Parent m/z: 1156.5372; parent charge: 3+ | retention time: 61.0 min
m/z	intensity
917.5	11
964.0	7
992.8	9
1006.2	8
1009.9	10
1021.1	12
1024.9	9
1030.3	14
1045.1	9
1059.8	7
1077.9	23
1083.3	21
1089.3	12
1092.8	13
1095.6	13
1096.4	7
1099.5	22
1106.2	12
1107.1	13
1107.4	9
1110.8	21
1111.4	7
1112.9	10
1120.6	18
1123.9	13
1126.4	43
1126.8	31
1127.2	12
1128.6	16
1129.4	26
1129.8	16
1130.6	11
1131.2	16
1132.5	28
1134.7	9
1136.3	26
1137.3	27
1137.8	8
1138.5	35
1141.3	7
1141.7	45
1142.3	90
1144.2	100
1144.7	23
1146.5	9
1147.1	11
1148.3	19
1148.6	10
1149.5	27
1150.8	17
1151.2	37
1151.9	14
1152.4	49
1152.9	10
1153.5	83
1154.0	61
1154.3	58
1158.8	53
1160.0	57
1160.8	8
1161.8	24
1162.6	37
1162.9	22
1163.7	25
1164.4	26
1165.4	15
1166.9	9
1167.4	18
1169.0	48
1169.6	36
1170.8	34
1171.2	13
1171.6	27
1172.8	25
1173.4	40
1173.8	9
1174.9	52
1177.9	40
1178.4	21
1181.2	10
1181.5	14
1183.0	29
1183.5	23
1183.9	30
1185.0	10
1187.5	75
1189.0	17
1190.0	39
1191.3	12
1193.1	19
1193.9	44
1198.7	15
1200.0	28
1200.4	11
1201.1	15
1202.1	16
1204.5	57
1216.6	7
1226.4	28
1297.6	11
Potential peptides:
* ITTGTNC[Carbamidomethyl]LDTLFDGGLETQALTEVYGEFGC[Carbamidomethyl]GK [0.60]
* something else [0.40]
Assigned peaks: y8 = 917.5; b21²⁺ = 1111.4

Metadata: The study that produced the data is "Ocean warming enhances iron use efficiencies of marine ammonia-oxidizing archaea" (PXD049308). Species sampled: Nitrosopumilus maritimus SCM1. Conditions of this sample: strain: SCM1; material: whole cells; medium: trace metal clean medium with 1 mM ammonia. Digestion was done with trypsin. The instrument used was Orbitrap Fusion. Fragment masses are of low resolution, good to about 0.5 m/z.